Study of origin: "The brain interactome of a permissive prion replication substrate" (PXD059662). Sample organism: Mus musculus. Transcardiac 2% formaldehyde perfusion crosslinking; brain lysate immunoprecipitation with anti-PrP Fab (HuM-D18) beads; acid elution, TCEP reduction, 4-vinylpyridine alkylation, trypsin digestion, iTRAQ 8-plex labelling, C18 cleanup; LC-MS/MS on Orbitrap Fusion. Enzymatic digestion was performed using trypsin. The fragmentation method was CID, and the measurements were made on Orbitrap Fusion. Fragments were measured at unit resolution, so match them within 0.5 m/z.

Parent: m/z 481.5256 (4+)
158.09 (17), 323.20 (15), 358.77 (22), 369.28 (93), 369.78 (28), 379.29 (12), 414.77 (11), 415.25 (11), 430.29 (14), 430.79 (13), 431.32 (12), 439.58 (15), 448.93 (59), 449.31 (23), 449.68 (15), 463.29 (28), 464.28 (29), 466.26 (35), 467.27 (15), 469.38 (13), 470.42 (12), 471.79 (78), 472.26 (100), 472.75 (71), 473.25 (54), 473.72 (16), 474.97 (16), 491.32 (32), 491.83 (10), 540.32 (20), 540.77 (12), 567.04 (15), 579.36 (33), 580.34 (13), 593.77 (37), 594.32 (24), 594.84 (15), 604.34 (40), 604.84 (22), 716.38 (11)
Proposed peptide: (+304.21)-K(+304.21)PFPEHLYQR, probability 90%
Elemental formula: C76[13C]14H139N23[15N]2O21 | Calculated monoisotopic mass: 1922.0988 Da | Mass error: -13.2 ppm | Explained intensity: 40% | Bonds covered: 5 of 9 | Protein: Dihydropyrimidinase-related protein 1 (Crmp1, P97427) | Position in protein: 472-481 | Species: Mus musculus | Precursor neutral mass: 1922.073 Da
Fragment assignments:
y3: 466.26
y4: 579.36
y5: 716.38
y5++: 358.77
y7++: 471.79
y9++: 593.77
b1++: 369.28
b3++: 491.32
b5++: 604.34
y1-NH3: 158.09
y3-NH3 or b6+++: 449.31
y3 13C: 467.27
y4 13C: 580.34